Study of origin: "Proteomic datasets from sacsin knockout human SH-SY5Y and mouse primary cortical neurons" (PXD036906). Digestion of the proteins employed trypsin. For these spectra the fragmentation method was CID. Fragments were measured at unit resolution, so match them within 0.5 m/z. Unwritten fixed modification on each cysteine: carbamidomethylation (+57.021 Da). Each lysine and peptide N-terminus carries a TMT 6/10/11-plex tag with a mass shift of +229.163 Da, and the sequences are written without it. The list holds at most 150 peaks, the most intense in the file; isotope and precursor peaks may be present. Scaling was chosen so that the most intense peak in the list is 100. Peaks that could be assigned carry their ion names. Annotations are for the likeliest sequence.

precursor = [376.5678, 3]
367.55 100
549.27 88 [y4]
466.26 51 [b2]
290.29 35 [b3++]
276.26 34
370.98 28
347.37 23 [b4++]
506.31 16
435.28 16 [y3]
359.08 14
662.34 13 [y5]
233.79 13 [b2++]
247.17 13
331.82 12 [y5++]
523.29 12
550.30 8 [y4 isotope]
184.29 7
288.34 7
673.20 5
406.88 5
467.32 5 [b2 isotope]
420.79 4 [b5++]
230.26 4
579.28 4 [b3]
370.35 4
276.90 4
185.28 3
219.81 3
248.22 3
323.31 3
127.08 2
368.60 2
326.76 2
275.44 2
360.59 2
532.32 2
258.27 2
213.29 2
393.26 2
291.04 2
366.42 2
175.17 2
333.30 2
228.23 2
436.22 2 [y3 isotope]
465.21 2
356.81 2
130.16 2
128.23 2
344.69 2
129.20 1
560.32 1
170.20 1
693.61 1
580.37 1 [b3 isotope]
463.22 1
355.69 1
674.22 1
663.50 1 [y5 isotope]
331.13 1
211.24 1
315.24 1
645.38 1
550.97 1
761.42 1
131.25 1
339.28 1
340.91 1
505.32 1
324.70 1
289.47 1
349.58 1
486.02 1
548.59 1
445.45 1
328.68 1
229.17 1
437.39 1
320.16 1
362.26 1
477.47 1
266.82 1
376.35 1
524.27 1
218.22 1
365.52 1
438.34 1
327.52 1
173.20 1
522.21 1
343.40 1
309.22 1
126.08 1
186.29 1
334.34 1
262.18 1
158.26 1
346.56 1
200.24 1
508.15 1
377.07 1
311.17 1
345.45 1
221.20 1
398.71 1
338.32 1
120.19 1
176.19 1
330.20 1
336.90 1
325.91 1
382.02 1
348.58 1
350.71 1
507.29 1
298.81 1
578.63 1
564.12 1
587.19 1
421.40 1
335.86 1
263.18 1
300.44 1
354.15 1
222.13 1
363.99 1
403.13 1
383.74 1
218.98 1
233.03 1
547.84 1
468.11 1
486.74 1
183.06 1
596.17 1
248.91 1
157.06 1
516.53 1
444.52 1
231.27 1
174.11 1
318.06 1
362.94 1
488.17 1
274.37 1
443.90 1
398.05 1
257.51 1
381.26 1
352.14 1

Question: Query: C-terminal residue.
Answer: That is arginine (R).

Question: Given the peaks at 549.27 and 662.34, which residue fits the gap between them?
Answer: The distance between the peaks is 113.07, which fits the residue mass of leucine or isoleucine (L/I), 113.08.

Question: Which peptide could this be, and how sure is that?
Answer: {"HVLNFLR": "very strong"}

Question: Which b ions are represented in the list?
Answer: b2, b3, b4 and b5.